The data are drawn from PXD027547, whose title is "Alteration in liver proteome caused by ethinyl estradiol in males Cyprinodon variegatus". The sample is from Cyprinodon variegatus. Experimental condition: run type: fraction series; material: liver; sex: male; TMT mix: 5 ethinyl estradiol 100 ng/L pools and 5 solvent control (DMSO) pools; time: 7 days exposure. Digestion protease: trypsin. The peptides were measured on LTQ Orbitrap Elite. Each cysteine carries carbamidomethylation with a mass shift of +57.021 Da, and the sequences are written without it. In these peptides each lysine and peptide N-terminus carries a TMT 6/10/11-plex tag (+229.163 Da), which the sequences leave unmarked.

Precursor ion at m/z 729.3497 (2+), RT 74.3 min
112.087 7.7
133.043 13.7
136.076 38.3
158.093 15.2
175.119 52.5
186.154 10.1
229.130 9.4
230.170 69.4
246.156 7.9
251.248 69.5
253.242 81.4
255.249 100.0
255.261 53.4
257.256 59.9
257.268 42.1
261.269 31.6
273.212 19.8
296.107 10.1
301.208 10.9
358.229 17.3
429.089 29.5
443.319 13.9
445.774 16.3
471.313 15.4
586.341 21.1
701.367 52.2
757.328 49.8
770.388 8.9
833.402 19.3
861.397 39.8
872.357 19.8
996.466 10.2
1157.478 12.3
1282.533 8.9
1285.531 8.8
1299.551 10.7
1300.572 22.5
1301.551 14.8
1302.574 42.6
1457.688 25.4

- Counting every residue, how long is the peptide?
  Number of residues: 11.

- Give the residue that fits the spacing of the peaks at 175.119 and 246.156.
  The gap comes to 71.037. The residue that fits is alanine (A), residue mass 71.037.

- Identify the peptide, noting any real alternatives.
  1. AGIDDCYTSAR [99%]

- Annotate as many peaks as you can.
  imm(R-17) 112.087, imm(C(cam)) 133.043, imm(Y) 136.076, y1-17 158.093, y1 175.119, y2-17 229.130, tag ion 230.170, y2 246.156, a1 273.212, b1 301.208, b2 358.229, a3 443.319, b3 471.313, b4 586.341, b5 701.367, y6 757.328, a6 833.402, b6 861.397, y7 872.357, precursor 1457.688

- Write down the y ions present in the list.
  y1, y2, y6 and y7.

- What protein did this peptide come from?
  Small ribosomal subunit protein uS5 (A0A3Q2G9R7), residues 414 to 424.